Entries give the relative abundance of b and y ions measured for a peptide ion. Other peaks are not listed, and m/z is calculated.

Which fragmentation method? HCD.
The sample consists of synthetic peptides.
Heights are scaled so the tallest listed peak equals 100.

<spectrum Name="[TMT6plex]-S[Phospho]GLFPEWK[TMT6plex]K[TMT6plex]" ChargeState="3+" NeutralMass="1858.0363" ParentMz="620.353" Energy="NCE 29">
<mz>367.27 376.28 397.17 460.31 524.83 567.27 573.36 646.89 703.43 714.34 731.94 742.39 940.44</mz>
<intensity>4 27 41 71 5 24 100 52 6 31 43 5 8</intensity>
<label>"y2 2+" "y1" "b1" "y3 2+" "y4 2+" "b3" "y5 2+" "y6 2+" "y7 2+" "b4" "y8 2+" "b8 2+" "b6"</label>
</spectrum>

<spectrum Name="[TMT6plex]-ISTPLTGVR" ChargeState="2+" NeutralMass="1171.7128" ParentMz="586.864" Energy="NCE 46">
<mz>175.12 274.19 331.21 343.25 372.22 430.29 432.26 531.33 545.34 642.39 741.47 743.44 830.47 842.52 899.54</mz>
<intensity>96 5 13 36 2 40 11 100 5 26 14 4 22 4 7</intensity>
<label>"y1" "y2" "y3" "b1" "y7 2+" "b2" "y4" "b3" "y5" "y6" "b5" "y7" "y8" "b6" "b7"</label>
</spectrum>

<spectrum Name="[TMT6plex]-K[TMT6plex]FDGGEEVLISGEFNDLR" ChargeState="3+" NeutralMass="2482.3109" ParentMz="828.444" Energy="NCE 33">
<mz>175.12 288.20 294.22 367.75 403.23 425.27 453.78 482.29 517.27 546.81 587.43 611.33 660.86 664.34 717.41 773.95 793.38 817.46 845.97 849.52 850.41 910.50 937.44 1050.52 1092.61 1098.56 1155.11 1163.61 1221.65 1262.67 1320.72 1391.72 1433.80 1634.80</mz>
<intensity>11 66 3 2 1 57 2 4 2 20 3 100 94 9 73 17 3 6 2 4 16 4 39 22 2 5 1 20 5 4 4 2 3 2</intensity>
<label>"y1" "y2" "b1 2+" "b2 2+" "y3" "b3 2+" "b4 2+" "b5 2+" "y4" "b6 2+" "b1" "b7 2+" "b8 2+" "y5" "b9 2+" "b10 2+" "y6" "b11 2+" "b12 2+" "b3" "y7" "b13 2+" "y8" "y9" "b6" "b16 2+" "b17 2+" "y10" "b7" "y11" "b8" "y12" "b9" "y15"</label>
</spectrum>

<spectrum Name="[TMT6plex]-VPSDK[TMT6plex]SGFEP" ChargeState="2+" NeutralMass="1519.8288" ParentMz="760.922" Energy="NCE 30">
<mz>116.07 329.24 426.29 493.31 536.82 565.33 596.81 628.35 638.87 703.39 893.49 1008.52 1095.55 1192.60</mz>
<intensity>1 77 1 3 3 5 13 18 15 100 16 1 2 58</intensity>
<label>"y1" "b1" "b2" "b5 2+" "b6 2+" "b7 2+" "y9 2+" "b4" "b8 2+" "b9 2+" "y6" "y7" "y8" "y9"</label>
</spectrum>

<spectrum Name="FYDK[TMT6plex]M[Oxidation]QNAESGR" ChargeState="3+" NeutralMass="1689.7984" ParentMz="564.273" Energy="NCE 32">
<mz>175.12 232.14 311.14 319.17 392.22 426.17 448.22 519.25 586.78 633.30 690.84 761.35 772.37 908.39</mz>
<intensity>10 8 19 42 36 13 45 77 9 100 84 43 24 10</intensity>
<label>"y1" "y2" "b2" "y3" "b4 2+" "b3" "y4" "y5" "b7 2+" "y6" "y10 2+" "y7" "y11 2+" "y8"</label>
</spectrum>

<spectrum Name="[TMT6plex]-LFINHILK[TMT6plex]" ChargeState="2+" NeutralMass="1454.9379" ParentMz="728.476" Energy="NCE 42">
<mz>343.25 376.28 489.36 490.32 602.44 603.41 717.45 739.50 853.55 854.51 966.63 967.59</mz>
<intensity>100 93 77 52 32 30 44 13 13 38 11 16</intensity>
<label>"b1" "y1" "y2" "b2" "y3" "b3" "b4" "y4" "y5" "b5" "y6" "b6"</label>
</spectrum>

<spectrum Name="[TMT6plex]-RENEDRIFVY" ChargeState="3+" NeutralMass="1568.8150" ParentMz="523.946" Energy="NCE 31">
<mz>182.08 193.64 258.16 281.15 315.18 379.70 437.22 515.27 571.81 645.34 694.88 697.40 812.43 873.43 941.47 1055.52</mz>
<intensity>100 11 17 22 8 19 67 28 6 67 39 44 25 6 8 8</intensity>
<label>"y1" "b1 2+" "b2 2+" "y2" "b3 2+" "b4 2+" "b5 2+" "b6 2+" "b7 2+" "b8 2+" "b9 2+" "y5" "y6" "b5" "y7" "y8"</label>
</spectrum>

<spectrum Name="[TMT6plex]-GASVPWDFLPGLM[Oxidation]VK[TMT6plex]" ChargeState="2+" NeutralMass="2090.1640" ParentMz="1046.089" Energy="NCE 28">
<mz>287.19 358.23 376.28 445.26 475.34 544.33 622.38 641.38 735.46 774.43 792.49 827.46 889.54 942.49 1002.62 1089.56 1149.69 1202.64 1264.72 1469.80 1547.85 1616.83 1715.90</mz>
<intensity>2 7 17 16 6 100 6 2 2 5 2 4 45 30 7 8 16 24 2 2 16 1 1</intensity>
<label>"b1" "b2" "y1" "b3" "y2" "b4" "y3" "b5" "y4" "y11 2+" "y5" "b6" "y6" "b7" "y7" "b8" "y8" "b9" "y9" "b12" "y11" "b13" "b14"</label>
</spectrum>

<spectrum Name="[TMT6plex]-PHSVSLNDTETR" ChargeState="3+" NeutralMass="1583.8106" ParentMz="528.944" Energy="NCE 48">
<mz>175.12 232.64 276.17 325.69 327.22 369.21 405.21 464.28 506.26 551.31 621.28 650.38 735.33 737.41 848.41 935.44</mz>
<intensity>52 86 100 3 6 5 8 61 38 35 6 8 14 4 5 8</intensity>
<label>"y1" "b2 2+" "y2" "b4 2+" "b1" "b5 2+" "y3" "b2" "y4" "b3" "y5" "b4" "y6" "b5" "y7" "y8"</label>
</spectrum>

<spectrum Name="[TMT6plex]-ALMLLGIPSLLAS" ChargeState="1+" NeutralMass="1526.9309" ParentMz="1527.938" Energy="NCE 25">
<mz>414.29 545.33 587.34 658.42 771.50 828.52 870.53 941.61 1125.69 1238.77 1351.86 1422.90</mz>
<intensity>3 5 7 12 21 34 1 100 2 5 6 5</intensity>
<label>"b2" "b3" "y6" "b4" "b5" "b6" "y9" "b7" "b9" "b10" "b11" "b12"</label>
</spectrum>

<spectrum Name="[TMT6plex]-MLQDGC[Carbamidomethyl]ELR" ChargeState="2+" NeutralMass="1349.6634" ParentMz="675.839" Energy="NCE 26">
<mz>175.12 288.20 361.21 417.25 474.29 577.28 602.35 634.30 717.38 749.32 774.40 877.38 934.43 990.47 1063.47 1176.56</mz>
<intensity>28 60 26 2 13 1 15 100 92 7 8 13 10 26 55 16</intensity>
<label>"y1" "y2" "b1" "y3" "b2" "y4" "b3" "y5" "b4" "y6" "b5" "y7" "b6" "y8" "b7" "b8"</label>
</spectrum>

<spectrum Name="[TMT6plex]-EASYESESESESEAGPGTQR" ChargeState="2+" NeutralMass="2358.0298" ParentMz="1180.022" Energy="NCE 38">
<mz>175.12 303.18 359.21 404.23 430.25 461.25 517.28 558.30 615.32 680.35 686.36 809.39 815.40 896.42 902.43 1025.46 1031.48 1112.49 1118.51 1241.54 1247.55 1328.57 1334.58 1457.61 1463.62 1544.64 1550.66 1673.69 1679.70 1744.72 1801.74 1842.76 1929.79</mz>
<intensity>32 11 100 5 57 4 66 23 31 30 54 53 9 19 34 25 6 8 22 13 6 6 18 7 6 3 15 4 4 3 1 3 2</intensity>
<label>"y1" "y2" "b1" "y3" "b2" "y4" "b3" "y5" "y6" "b4" "y7" "b5" "y8" "b6" "y9" "b7" "y10" "b8" "y11" "b9" "y12" "b10" "y13" "b11" "y14" "b12" "y15" "b13" "y16" "b14" "b15" "y17" "y18"</label>
</spectrum>

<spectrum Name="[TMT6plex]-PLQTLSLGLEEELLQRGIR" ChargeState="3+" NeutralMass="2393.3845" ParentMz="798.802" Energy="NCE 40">
<mz>175.12 251.17 288.20 315.20 327.22 345.22 371.74 428.28 440.31 492.80 501.33 557.32 568.37 621.84 669.41 678.39 706.90 742.47 763.44 782.50 806.95 855.55 863.50 869.53 914.02 978.05 982.61 984.59 1025.59 1034.59 1039.63 1054.10 1110.64 1113.64 1152.72 1242.68 1281.76 1355.76 1410.80 1412.79 1525.87 1539.85 1612.90 1652.93 1725.99 1827.03</mz>
<intensity>100 4 6 3 6 42 6 41 57 29 7 37 87 7 89 6 16 10 12 59 16 13 15 84 26 21 19 13 10 15 81 11 30 13 14 11 9 5 6 16 5 4 9 2 3 2</intensity>
<label>"y1" "y4 2+" "y2" "y5 2+" "b1" "y3" "y6 2+" "y7 2+" "b2" "y8 2+" "y4" "y9 2+" "b3" "y10 2+" "b4" "y11 2+" "y12 2+" "y6" "y13 2+" "b5" "y14 2+" "y7" "y15 2+" "b6" "y16 2+" "y17 2+" "b7" "y8" "b16 2+" "y18 2+" "b8" "b17 2+" "b18 2+" "y9" "b9" "y10" "b10" "y11" "b11" "y12" "y13" "b12" "y14" "b13" "y15" "y16"</label>
</spectrum>

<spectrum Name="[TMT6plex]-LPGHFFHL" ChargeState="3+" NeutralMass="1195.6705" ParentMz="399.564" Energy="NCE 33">
<mz>132.10 269.16 317.70 343.25 350.68 391.23 416.23 427.72 440.31 464.77 497.33 533.30 563.30 634.39 700.36 757.38 781.46 854.43 928.52</mz>
<intensity>13 38 81 65 9 37 8 3 8 7 100 3 10 27 2 2 10 1 8</intensity>
<label>"y1" "y2" "b4 2+" "b1" "y5 2+" "b5 2+" "y3" "y7 2+" "b2" "b6 2+" "b3" "b7 2+" "y4" "b4" "y5" "y6" "b5" "y7" "b6"</label>
</spectrum>